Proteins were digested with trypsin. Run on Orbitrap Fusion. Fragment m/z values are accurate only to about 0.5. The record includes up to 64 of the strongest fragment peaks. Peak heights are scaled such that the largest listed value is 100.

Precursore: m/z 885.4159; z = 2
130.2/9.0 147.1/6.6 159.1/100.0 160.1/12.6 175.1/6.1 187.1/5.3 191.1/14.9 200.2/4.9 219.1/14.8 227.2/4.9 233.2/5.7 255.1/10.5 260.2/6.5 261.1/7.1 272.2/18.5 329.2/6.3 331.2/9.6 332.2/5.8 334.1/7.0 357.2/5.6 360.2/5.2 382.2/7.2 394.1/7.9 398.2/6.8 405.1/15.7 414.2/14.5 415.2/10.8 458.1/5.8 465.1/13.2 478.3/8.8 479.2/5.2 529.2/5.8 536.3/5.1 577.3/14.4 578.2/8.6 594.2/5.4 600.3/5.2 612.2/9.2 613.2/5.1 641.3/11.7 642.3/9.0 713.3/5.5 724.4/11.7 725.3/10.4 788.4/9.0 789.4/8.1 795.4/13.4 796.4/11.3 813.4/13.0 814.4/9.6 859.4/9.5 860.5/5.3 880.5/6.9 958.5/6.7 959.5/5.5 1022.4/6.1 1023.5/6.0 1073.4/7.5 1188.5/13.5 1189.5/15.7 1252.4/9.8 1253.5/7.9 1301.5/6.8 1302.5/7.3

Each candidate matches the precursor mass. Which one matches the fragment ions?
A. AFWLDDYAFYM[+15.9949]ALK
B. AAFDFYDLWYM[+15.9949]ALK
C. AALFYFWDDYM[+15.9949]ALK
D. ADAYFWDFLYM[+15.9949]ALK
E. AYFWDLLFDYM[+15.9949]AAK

Answer A: AFWLDDYAFYM[+15.9949]ALK. b and y ions with a match: 11 for A, 7 for B, 8 for C, 6 for D and 3 for E.

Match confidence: near certain
Fragment annotation: y(1) 147.1, y(2) 260.2, y(3) 331.2, y(4) 478.3, y(5) 641.3, y(6) 788.4, y(7) 859.4, y(8) 1022.4, y(10) 1252.4, b(2) 219.1, b(3) 405.1, a(2) 191.1, imm. W 159.1, y(7) iso1 860.5, y(10) iso1 1253.5